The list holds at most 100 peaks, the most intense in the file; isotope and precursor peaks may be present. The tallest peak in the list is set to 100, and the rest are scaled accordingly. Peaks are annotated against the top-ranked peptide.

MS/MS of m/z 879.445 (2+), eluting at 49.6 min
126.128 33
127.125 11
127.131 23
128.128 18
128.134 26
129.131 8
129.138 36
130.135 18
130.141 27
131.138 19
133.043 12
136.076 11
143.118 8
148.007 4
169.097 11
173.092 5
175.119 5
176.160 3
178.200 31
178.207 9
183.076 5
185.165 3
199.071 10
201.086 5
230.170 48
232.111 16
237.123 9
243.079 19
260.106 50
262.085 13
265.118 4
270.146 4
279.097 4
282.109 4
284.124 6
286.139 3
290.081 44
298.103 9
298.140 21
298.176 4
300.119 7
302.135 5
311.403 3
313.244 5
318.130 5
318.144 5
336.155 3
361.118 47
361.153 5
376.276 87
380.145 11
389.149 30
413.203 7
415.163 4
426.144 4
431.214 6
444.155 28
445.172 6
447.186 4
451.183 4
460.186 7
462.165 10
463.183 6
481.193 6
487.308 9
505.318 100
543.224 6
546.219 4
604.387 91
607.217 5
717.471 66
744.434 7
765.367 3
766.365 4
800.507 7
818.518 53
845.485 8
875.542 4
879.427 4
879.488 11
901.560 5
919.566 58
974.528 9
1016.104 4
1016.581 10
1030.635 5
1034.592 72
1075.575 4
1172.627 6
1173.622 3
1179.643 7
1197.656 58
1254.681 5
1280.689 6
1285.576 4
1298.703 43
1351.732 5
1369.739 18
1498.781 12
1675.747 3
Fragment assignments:
  376.276 y1
  505.318 y2
  604.387 y3
  717.471 y4
  818.518 y5
  919.566 y6
  1034.592 y7
  1197.656 y8
  1298.703 y9
  1369.739 y10
  1498.781 y11
  260.106 b2
  389.149 b3
  460.186 b4
  487.308 y2-H2O
  800.507 y5-H2O
  901.560 y6-H2O
  1016.581 y7-H2O
  1179.643 y8-H2O
  1280.689 y9-H2O
  1351.732 y10-H2O
  543.224 b5-H2O
  232.111 a2
  361.153 a3
  173.092 internal AT
  183.076 internal EA-H2O
  201.086 internal EA
  237.123 internal TY-CO
  262.085 internal C[+57.0215]E-CO
  265.118 internal TY
  279.097 internal YD
  284.124 internal EAT-H2O
  290.081 internal C[+57.0215]E
  300.119 internal DTT-H2O
  302.135 internal EAT
  318.130 internal DTT
  318.144 internal ATY-H2O
  336.155 internal ATY
  361.118 internal C[+57.0215]EA
  380.145 internal TYD
  431.214 internal DTTL
  451.183 internal ATYD
  462.165 internal C[+57.0215]EAT
  481.193 internal TYDT
  133.043 Imm-C(cam)
  136.076 Imm-Y
  230.170 intact tag
  126.128 reporter ion
  127.125 reporter ion
  127.131 reporter ion
  128.128 reporter ion
  128.134 reporter ion
  129.131 reporter ion
  129.138 reporter ion
  130.135 reporter ion
  130.141 reporter ion
  131.138 reporter ion
Match: VC[+57.0215]EATYDTTLVEK[+229.1629] (very high, 99%)
Molecular formula: C73[13C]4H125N16[15N]O27S
Monoisotopic mass: 1756.8756 Da
Intensity explained: 81%
Backbone bonds with an ion: 11 of 12
Protein: Protein tyrosine phosphatase type IVA 1 (Ptp4a1, Q63739)
Species: Mus musculus
Residues the ladder does not order: V1-C2

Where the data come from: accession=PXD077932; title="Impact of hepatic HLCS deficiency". The sample was taken from Mus musculus. Recorded for this sample: run type: fraction series; material: liver; genotype: Hlcs floxed; time: 24 h fasted; tmt mix: eGFP-injected control and iCre-injected Hlcs liver knockout; fraction: 10. Protease for the digest: trypsin. Precursors were fragmented using HCD; instrument: Orbitrap Fusion Lumos.